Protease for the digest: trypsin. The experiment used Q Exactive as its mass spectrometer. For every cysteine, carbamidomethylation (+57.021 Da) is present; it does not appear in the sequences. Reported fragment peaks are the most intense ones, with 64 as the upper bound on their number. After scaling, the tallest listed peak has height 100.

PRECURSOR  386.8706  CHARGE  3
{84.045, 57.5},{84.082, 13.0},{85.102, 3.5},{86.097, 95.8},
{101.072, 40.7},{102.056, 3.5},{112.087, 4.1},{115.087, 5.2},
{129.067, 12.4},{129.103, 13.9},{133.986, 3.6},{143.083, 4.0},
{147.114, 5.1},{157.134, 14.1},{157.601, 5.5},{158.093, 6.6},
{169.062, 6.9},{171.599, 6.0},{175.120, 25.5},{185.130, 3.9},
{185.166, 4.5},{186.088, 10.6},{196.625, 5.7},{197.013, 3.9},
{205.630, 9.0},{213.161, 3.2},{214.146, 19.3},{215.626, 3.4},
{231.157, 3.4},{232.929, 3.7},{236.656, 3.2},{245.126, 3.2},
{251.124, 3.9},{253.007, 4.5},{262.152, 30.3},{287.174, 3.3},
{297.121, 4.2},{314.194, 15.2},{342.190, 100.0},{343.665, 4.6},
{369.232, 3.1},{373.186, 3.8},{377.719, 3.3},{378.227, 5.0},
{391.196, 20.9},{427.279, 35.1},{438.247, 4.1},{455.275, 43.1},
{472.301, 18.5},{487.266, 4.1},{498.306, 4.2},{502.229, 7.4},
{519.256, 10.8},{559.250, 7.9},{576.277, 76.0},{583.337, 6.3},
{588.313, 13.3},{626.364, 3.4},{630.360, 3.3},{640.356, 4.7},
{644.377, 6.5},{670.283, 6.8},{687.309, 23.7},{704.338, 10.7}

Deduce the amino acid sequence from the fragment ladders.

The precursor's neutral mass is 1157.590 Da, given m/z 386.8706 and charge 3+.

y series (read from the C-terminus; start 19.018, water plus a proton):
y1 175.120: +156.102 = R
y2 262.152: +87.032 = S
y3 391.196: +129.044 = E
y4 519.256: +128.060 = Q
y5 576.277: +57.021 = G
y6 704.338: +128.061 = Q
Subtracting the last y ion from MH+: 454.26 = a stretch that the mass alone does not identify

From the N-terminus, the b series, with one proton (1.007) as its origin:
b 342.190: +341.183 = a stretch that the mass alone does not identify
b 455.275: +113.085 = L/I
b 583.337: +128.062 = Q
b 640.356: +57.019 = G

What the steps support is [gap 341.183]LQGQESR; they leave the rest open. Leu and Ile weigh the same, so both are written L.

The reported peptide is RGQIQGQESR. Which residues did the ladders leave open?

RGQ weighs 341.181, for the gap of 341.183.
Whole peptide: calculated 1157.590 Da, measured 1157.590.

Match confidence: high, 99%
Identified fragments:
| m/z | ion |
|---|---|
| 84.045 | immonium E-H2O |
| 86.097 | immonium L/I |
| 101.072 | immonium Q |
| 102.056 | immonium E |
| 112.087 | immonium R-NH3 |
| 158.093 | y1-NH3 |
| 171.599 | b3++ |
| 175.120 | y1 |
| 186.088 | internal GQ |
| 245.126 | y2-NH3 |
| 251.124 | y4-H2O++ |
| 262.152 | y2 |
| 314.194 | a3 |
| 342.190 | b3 |
| 343.665 | y6-H2O++ |
| 373.186 | y3-H2O |
| 391.196 | y3 |
| 427.279 | a4 |
| 438.247 | b4-NH3 |
| 455.275 | b4 |
| 502.229 | y4-NH3 |
| 519.256 | y4 |
| 559.250 | y5-NH3 |
| 576.277 | y5 |
| 583.337 | b5 |
| 640.356 | b6 |
| 687.309 | y6-NH3 |
| 704.338 | y6 |